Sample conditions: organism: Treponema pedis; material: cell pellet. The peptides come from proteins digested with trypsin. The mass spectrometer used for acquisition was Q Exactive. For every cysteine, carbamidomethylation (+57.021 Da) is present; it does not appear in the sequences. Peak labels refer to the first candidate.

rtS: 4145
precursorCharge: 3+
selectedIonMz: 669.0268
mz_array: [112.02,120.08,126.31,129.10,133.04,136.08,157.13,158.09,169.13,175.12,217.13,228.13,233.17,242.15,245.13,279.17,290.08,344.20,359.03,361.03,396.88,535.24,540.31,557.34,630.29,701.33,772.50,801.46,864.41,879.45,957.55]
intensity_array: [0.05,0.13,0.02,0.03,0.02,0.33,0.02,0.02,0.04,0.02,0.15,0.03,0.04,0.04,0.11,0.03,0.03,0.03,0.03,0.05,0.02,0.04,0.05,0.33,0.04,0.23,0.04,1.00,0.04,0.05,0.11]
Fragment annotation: y1 at 175.12, y5 at 557.34, y5(2+) at 279.17, y7 at 801.46, y9 at 957.55, b2 at 290.08, b5 at 630.29, b6 at 701.33, b7 at 864.41, y1-17 at 158.09, y3-17 at 344.20, y5-17 at 540.31, a1 at 133.04, int PF-28 at 217.13, int VQ at 228.13, int QL at 242.15, int PF at 245.13, imm(F) at 120.08, imm(Y) at 136.08
What it could be:
1. CEVQLAYAIGVPFPVSVR: 90%
PTMs: only the fixed ones
Calculated monoisotopic mass: 2004.0503 Da
Explained intensity: 86%
Cleavages seen: 8 of 17
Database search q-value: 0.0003
Protein: S-adenosylmethionine synthase (metK, S6A5A6)
Protein positions: 350-367